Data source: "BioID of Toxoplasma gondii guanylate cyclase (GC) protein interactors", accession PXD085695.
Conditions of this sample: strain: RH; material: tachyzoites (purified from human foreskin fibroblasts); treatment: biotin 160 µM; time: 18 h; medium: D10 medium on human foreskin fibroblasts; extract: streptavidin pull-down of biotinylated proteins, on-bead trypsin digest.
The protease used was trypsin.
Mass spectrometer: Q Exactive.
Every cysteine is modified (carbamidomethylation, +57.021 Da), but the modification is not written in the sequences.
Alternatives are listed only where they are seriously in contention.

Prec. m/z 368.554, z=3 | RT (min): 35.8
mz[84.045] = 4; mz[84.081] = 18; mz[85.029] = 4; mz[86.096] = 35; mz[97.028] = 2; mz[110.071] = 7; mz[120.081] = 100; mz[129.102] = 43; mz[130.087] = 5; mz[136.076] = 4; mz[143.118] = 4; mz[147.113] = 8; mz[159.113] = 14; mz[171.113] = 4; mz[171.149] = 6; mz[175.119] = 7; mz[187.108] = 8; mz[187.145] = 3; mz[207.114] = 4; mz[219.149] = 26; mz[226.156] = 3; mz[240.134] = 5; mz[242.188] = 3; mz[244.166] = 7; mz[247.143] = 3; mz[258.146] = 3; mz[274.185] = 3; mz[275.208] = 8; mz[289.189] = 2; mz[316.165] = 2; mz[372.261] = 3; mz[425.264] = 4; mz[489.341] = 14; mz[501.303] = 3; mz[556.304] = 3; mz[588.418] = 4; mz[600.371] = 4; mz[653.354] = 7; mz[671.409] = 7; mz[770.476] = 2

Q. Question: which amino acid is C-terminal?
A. That is lysine (K).

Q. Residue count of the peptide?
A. Its length is 10 residues.

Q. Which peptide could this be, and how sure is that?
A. FSVVAVEKPK (99%)

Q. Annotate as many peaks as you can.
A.
m/z 84.05: immonium E-H2O
m/z 84.08: immonium K-NH3
m/z 120.08: immonium F
m/z 129.10: y1-H2O
m/z 130.09: y1-NH3
m/z 147.11: y1
m/z 207.11: a2
m/z 226.16: y2-H2O
m/z 244.17: y2
m/z 316.17: b3-H2O
m/z 372.26: y3
m/z 501.30: y4
m/z 600.37: y5
m/z 671.41: y6
m/z 770.48: y7

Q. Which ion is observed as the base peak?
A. m/z 120.081 represents immonium F, namely the immonium ion of phenylalanine.

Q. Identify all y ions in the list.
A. y1, y2, y3, y4, y5, y6 and y7.

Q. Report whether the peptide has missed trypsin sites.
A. Zero.